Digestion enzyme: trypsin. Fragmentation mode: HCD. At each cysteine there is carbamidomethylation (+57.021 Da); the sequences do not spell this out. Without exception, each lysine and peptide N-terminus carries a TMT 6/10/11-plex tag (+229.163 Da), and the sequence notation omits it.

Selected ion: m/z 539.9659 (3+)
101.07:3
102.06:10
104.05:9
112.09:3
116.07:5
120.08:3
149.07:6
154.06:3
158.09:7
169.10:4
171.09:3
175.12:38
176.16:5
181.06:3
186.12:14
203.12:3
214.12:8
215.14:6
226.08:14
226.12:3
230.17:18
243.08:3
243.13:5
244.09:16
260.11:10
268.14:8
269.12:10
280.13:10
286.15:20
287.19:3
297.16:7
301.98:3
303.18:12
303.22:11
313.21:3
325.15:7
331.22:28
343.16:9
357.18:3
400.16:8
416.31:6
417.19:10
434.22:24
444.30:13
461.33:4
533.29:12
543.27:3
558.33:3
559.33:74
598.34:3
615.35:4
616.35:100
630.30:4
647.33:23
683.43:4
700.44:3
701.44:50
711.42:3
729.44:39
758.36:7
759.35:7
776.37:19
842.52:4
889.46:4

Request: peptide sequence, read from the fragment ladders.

The precursor ion (m/z 539.9659, charge 3+) has a neutral mass of 1616.876 Da.

y ladder (C-terminus first), start = water + proton (19.018):
y1 175.12: +156.10 = R
y2 303.18: +128.06 = Q
y3 434.22: +131.04 = M
y4 533.29: +99.07 = V
y5 647.33: +114.04 = N
y6 776.37: +129.04 = E
y7 889.46: +113.09 = L/I
Subtracting the last y ion from MH+: 728.42 = a gap that this step does not resolve

From the N-terminus, the b series, with one proton (1.007) as its origin:
b1 331.22: +330.21 = T with the terminal +229.16
b2 444.30: +113.08 = L/I
b3 559.33: +115.03 = D
b4 616.35: +57.02 = G
b5 729.44: +113.09 = L/I
b6 842.52: +113.08 = L/I

The peptide TIDGLIENVMQR is the match, with a theoretical mass of 1616.876 Da. The steps do not tell L from I, so the letters chosen there are not shown by the ladders.

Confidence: firm, 99%
Ion assignments: 101.07: imm(Q); 102.06: imm(E); 104.05: imm(M); 112.09: imm(R-NH3); 158.09: y1-NH3+; 175.12: y1+; 186.12: internal NV-CO; 214.12: internal NV; 215.14: internal IE-CO; 226.08: internal EN-H2O; 230.17: intact tag; 243.13: internal IE; 244.09: internal EN; 260.11: internal MQ; 286.15: y2-NH3+; 303.18: y2+; 303.22: a1+; 325.15: internal ENV-H2O; 331.22: b1+; 343.16: internal ENV; 357.18: internal IEN; 416.31: a2+; 417.19: y3-NH3+; 434.22: y3+; 444.30: b2+; 533.29: y4+; 559.33: b3+; 598.34: b4-H2O+; 616.35: b4+; 630.30: y5-NH3+; 647.33: y5+; 701.44: a5+; 711.42: b5-H2O+; 729.44: b5+; 758.36: y6-H2O+; 759.35: y6-NH3+; 776.37: y6+; 842.52: b6+; 889.46: y7+